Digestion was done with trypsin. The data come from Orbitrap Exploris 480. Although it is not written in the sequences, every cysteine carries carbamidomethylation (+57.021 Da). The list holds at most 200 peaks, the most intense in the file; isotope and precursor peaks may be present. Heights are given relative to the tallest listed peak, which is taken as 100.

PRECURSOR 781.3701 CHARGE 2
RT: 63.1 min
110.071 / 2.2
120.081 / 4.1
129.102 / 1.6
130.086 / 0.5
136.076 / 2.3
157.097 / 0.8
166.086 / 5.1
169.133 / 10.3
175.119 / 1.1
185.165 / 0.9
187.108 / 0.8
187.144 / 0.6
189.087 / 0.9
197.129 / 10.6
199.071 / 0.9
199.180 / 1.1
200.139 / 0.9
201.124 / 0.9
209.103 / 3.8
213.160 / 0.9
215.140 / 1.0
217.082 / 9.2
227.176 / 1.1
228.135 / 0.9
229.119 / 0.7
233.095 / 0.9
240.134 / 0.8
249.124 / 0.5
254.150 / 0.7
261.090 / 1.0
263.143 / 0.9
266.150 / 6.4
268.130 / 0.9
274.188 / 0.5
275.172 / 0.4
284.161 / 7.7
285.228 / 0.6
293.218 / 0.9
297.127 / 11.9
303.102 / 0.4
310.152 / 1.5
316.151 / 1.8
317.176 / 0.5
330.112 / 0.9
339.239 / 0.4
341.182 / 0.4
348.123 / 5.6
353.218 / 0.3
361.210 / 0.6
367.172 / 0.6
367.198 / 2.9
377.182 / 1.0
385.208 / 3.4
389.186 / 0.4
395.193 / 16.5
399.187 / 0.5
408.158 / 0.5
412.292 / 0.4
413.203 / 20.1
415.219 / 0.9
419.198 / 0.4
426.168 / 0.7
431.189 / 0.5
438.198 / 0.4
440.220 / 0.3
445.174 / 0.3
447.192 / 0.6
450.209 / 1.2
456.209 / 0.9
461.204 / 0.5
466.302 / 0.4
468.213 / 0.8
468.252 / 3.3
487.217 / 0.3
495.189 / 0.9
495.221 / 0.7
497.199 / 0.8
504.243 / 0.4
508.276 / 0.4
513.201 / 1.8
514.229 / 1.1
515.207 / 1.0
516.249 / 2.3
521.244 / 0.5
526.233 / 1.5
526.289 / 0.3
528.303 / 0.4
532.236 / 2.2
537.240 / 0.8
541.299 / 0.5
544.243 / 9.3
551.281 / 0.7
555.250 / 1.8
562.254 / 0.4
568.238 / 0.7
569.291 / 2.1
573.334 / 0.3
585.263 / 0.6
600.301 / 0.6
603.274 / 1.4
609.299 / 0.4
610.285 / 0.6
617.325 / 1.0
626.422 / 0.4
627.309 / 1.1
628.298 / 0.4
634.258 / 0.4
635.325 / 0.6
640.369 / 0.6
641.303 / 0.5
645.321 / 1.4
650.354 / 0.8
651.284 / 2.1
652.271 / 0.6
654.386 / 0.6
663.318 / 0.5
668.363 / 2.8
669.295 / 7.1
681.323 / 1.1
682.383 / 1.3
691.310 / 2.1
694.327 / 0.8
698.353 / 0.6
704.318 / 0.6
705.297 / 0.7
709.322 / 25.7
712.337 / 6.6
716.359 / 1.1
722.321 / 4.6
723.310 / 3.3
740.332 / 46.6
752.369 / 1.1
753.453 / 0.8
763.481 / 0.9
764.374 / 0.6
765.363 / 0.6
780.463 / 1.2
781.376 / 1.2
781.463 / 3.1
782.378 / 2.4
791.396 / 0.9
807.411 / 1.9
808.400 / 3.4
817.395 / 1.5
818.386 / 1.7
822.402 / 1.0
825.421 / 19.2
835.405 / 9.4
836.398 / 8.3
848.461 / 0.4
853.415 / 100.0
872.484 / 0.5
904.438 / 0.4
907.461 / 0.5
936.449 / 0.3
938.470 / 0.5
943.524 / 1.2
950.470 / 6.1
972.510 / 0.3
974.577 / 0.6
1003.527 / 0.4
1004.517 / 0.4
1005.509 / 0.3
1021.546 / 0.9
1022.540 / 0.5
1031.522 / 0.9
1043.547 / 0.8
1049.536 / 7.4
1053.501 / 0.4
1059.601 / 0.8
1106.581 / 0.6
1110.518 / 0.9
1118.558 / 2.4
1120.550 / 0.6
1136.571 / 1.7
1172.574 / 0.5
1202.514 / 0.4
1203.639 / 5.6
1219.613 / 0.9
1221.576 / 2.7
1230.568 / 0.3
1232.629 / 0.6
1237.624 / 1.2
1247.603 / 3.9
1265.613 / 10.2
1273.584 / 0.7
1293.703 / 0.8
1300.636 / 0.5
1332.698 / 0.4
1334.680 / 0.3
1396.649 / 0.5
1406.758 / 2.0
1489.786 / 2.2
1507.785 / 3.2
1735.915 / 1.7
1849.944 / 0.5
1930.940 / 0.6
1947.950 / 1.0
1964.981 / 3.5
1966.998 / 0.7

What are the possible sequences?
HATGTSNAIPVSEMF, 99%

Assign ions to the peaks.
166.086 is y1; 297.127 is y2; 426.168 is y3; 513.201 is y4; 709.322 is y6; 822.402 is y7; 209.103 is b2; 310.152 is b3; 367.172 is b4; 555.250 is b6; 669.295 is b7; 740.332 is b8; 853.415 is b9; 950.470 is b10; 1049.536 is b11; 1136.571 is b12; 1265.613 is b13; 1396.649 is b14; 408.158 is y3-H2O; 495.189 is y4-H2O; 691.310 is y6-H2O; 450.209 is b5-H2O; 537.240 is b6-H2O; 651.284 is b7-H2O; 652.271 is b7-NH3; 722.321 is b8-H2O; 723.310 is b8-NH3; 835.405 is b9-H2O; 1031.522 is b11-H2O; 1118.558 is b12-H2O; 1247.603 is b13-H2O; 641.303 is a7; 712.337 is a8; 825.421 is a9; 1021.546 is a11; 1237.624 is a13; 169.133 is int(PV-CO); 187.108 is int(VS); 189.087 is int(TS); 197.129 is int(PV); 199.071 is int(SE-H2O); 217.082 is int(SE); 233.095 is int(EM-CO); 261.090 is int(EM); 266.150 is int(PVS-H2O); 284.161 is int(PVS); 316.151 is int(VSE); 330.112 is int(SEM-H2O); 348.123 is int(SEM); 413.203 is int(PVSE); 447.192 is int(VSEM); 544.243 is int(PVSEM); 110.071 is immonium H; 120.081 is immonium F

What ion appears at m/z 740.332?
The ion b8 accounts for m/z 740.332: the first 8 residues (HATGTSNA), charge 1+.

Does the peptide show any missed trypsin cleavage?
None were missed.